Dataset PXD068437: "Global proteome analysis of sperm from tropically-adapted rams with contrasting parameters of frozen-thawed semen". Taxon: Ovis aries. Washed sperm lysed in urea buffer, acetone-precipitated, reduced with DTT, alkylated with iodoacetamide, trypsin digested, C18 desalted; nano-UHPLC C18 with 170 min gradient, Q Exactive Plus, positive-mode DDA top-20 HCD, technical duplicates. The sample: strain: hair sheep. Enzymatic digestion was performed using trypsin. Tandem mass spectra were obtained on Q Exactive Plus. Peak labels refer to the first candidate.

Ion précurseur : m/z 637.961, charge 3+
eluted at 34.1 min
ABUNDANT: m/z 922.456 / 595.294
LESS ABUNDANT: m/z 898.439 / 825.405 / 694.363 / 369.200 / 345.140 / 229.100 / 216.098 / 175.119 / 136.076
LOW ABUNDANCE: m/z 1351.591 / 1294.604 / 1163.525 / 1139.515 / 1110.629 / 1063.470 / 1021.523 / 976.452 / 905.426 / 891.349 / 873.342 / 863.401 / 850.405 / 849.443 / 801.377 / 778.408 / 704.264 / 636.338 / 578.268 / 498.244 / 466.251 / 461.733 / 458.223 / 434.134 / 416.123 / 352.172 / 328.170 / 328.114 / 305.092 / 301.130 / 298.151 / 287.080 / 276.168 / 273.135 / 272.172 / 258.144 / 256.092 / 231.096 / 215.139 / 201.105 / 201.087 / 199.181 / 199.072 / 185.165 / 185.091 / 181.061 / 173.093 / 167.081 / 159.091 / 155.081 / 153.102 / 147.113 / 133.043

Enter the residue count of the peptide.
17 residues in total.

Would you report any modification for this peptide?
Yes, namely carbamidomethylation on C5.

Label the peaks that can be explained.
175.119: y1, 369.200: y3, 498.244: y4, 595.294: y5, 298.151: y5++, 694.363: y6, 825.405: y7, 922.456: y8, 461.733: y8++, 1021.523: y9, 216.098: b2, 345.140: b3, 458.223: b4, 891.349: b8, 352.172: y3-NH3, 578.268: y5-NH3, 905.426: y8-NH3, 199.072: b2-NH3, 328.114: b3-NH3, 873.342: b8-H2O, 201.105: internal PM-CO, 229.100: internal PM, 287.080: internal C[+57.0215]GS-H2O, 305.092: internal C[+57.0215]GS, 328.170: internal VPM, 434.134: internal C[+57.0215]GSE, 133.043: Imm-C(cam)

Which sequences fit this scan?
SQELC[+57.0215]GSEVPMVPEHGR (very high, 99%)

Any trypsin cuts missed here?
No, none.

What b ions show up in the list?
b2, b3, b4 and b8.

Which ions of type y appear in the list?
y1, y3, y4, y5, y6, y7, y8 and y9.